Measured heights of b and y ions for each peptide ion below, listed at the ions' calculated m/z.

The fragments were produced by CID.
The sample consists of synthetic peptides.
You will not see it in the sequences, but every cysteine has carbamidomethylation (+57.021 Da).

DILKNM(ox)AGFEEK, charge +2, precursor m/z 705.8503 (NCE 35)
229.118 11 [b2]
276.155 13 [y2]
342.202 8 [b3]
405.198 7 [y3]
470.297 3 [b4]
503.755 9 [b9^2]
535.253 37 [y9^2]
552.266 8 [y4]
584.340 10 [b5]
591.795 88 [y10^2]
609.288 20 [y5]
632.798 3 [b11^2]
648.337 52 [y11^2]
680.325 24 [y6]
731.376 6 [b6]
802.413 6 [b7]
827.360 17 [y7]
859.434 12 [b8]
941.403 100 [y8]
1006.503 10 [b9]
1069.498 32 [y9]
1135.545 19 [b10]
1182.582 11 [y10]
1264.588 10 [b11]

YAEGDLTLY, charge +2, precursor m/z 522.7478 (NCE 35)
182.081 59 [y1]
235.108 4 [b2]
295.165 23 [y2]
364.150 2 [b3]
396.213 14 [y3]
421.172 5 [b4]
509.297 20 [y4]
536.199 15 [b5]
649.283 17 [b6]
681.345 4 [y6]
750.330 14 [b7]
810.388 1 [y7]
863.415 100 [b8]
881.425 3 [y8]

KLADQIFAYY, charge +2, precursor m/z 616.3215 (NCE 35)
182.081 16 [y1]
313.223 3 [b3]
345.145 60 [y2]
416.182 11 [y3]
428.250 7 [b4]
444.253 7 [b8^2]
525.785 76 [b9^2]
556.309 5 [b5]
563.250 24 [y4]
669.393 35 [b6]
676.334 4 [y5]
804.393 3 [y6]
816.461 34 [b7]
887.499 100 [b8]
919.420 3 [y7]
990.457 1 [y8]
1050.562 99 [b9]

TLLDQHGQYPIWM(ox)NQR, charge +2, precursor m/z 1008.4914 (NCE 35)
417.220 5 [y3]
443.250 2 [b4]
564.256 7 [y4]
571.309 2 [b5]
708.367 21 [b6]
723.341 12 [y11^2]
750.335 27 [y5]
765.389 9 [b7]
787.370 14 [y12^2]
844.884 15 [y13^2]
863.419 2 [y6]
893.448 31 [b8]
901.426 20 [y14^2]
957.968 3 [y15^2]
960.472 100 [y7]
1056.511 67 [b9]
1123.535 38 [y8]
1153.564 2 [b10]
1251.594 10 [y9]
1266.648 26 [b11]
1308.615 58 [y10]
1445.674 15 [y11]
1452.727 11 [b12]
1573.733 2 [y12]
1599.762 5 [b13]
1688.760 2 [y13]
1713.805 2 [b14]
1841.864 3 [b15]

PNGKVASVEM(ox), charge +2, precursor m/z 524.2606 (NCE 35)
166.053 61 [y1]
212.103 22 [b2]
269.124 7 [b3]
295.096 43 [y2]
377.216 2 [b8^2]
394.164 22 [y3]
397.219 28 [b4]
418.713 7 [y8^2]
441.738 28 [b9^2]
475.734 7 [y9^2]
481.196 65 [y4]
496.288 30 [b5]
552.233 24 [y5]
567.325 59 [b6]
651.302 17 [y6]
654.357 24 [b7]
753.425 76 [b8]
779.397 7 [y7]
836.418 52 [y8]
882.468 100 [b9]
950.461 26 [y9]